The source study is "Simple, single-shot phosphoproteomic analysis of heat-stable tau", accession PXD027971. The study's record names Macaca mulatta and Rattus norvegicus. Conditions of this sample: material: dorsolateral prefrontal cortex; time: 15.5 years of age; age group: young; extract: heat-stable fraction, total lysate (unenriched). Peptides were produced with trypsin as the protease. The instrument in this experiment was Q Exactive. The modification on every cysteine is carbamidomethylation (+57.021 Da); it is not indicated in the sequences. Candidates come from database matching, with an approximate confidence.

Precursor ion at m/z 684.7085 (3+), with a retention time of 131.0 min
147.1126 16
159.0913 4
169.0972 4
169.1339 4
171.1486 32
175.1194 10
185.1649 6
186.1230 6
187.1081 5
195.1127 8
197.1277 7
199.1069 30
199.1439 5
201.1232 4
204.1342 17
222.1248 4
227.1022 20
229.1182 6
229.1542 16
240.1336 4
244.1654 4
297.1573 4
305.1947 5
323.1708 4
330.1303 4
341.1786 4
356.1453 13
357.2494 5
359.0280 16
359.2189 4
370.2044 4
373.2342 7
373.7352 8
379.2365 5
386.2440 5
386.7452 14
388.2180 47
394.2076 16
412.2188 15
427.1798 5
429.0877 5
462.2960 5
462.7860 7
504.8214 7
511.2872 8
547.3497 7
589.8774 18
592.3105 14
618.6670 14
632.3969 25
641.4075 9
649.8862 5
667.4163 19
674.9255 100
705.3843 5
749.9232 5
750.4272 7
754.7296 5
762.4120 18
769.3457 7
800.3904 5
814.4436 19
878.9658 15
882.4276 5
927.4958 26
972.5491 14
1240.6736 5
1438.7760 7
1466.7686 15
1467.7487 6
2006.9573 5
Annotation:
147.1126 → y1
171.1486 → a2
186.1230 → y2-H2O
187.1081 → y2-NH3
199.1439 → b2
204.1342 → y2
330.1303 → internal-EEA
356.1453 → internal-PEE
370.2044 → y4-H2O
388.2180 → y4
427.1798 → internal-PEEA
592.3105 → y6
618.6670 → y18³⁺
649.8862 → y13²⁺
705.3843 → y7
749.9232 → y15²⁺
750.4272 → y15²⁺ M+1
762.4120 → y8
814.4436 → y16²⁺
878.9658 → y17²⁺
927.4958 → y18²⁺
972.5491 → y10
Possible peptides:
#1 VVPEEAEGRIPLGLGFPSGK | almost certain
Error: -0.7 ppm | Intensity explained: 37% | Measured neutral mass: 2051.104 Da